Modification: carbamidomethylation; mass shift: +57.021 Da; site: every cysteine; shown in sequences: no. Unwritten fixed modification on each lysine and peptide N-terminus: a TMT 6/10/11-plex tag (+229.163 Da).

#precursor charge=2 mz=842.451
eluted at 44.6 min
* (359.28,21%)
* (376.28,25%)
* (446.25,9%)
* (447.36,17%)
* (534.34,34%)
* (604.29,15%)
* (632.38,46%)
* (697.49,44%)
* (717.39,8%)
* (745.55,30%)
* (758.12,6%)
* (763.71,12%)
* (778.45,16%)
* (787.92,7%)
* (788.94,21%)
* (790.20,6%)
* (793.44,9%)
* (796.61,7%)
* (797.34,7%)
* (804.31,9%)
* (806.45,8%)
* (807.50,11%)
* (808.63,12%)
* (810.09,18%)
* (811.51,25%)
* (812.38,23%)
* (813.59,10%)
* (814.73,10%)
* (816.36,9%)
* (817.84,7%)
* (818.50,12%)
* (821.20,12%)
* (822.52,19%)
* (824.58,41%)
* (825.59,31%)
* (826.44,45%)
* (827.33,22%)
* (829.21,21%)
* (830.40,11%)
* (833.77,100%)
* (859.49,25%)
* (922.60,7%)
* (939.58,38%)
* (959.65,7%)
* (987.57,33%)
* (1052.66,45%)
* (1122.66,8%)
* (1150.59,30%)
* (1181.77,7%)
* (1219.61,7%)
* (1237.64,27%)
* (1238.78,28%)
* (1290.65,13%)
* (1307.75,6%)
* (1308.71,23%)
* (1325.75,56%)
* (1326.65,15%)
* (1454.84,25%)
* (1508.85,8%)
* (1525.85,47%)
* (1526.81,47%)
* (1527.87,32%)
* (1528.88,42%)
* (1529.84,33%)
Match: ESGELNQYSAK - confident
Monoisotopic mass: 1682.8881 Da
Share of listed intensity explained: 52%
Bond coverage: 10 of 10
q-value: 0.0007
Protein: Eukaryotic translation initiation factor 3 subunit I (EIF3I, Q13347)
Position in protein: 166-176
Organism: Homo sapiens
Neutral mass: 1682.887 Da
Specificity: one end was not made by the enzyme
Order not shown by the fragments: none
Peak annotations:
* 833.77 = parent-H2O++
* 1325.75 = y10
* 632.38 = b4
* 1052.66 = y7
* 697.49 = y4
* 939.58 = y6
* 534.34 = y3
* 987.57 = b7
* 745.55 = b5
* 1150.59 = b8
* 1238.78 = y9
* 1237.64 = b9
* 859.49 = b6
* 376.28 = y1
* 1308.71 = b10
* 359.28 = b1
* 447.36 = y2
* 604.29 = a4
* 1326.65 = y10 iso1
* 1290.65 = b10-H2O
* 807.50 = y5-H2O
* 446.25 = b2
* 1122.66 = a8
* 717.39 = a5
* 922.60 = y6-NH3
* 1181.77 = y8
* 959.65 = a7
* 1219.61 = b9-H2O
* 1307.75 = y10-H2O

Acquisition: Sample species: Homo sapiens. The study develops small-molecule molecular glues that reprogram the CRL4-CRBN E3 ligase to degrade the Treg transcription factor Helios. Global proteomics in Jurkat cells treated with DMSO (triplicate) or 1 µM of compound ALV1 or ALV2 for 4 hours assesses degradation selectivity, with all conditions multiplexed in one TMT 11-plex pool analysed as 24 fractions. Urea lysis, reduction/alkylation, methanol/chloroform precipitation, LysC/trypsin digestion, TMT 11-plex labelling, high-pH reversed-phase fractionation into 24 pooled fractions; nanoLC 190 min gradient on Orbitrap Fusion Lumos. Recorded for this sample: run type: fraction series; strain: Jurkat; material: cells; health: T-cell acute lymphoblastic leukemia cell line; time: 4 hours; tmt channels: vehicle (DMSO) x3, ALV1 1 µM, ALV2 1 µM; fraction: 13. Digestion of the proteins employed trypsin. Run on Orbitrap Fusion Lumos, fragmented with CID. Expect fragment mass errors of up to 0.5 m/z.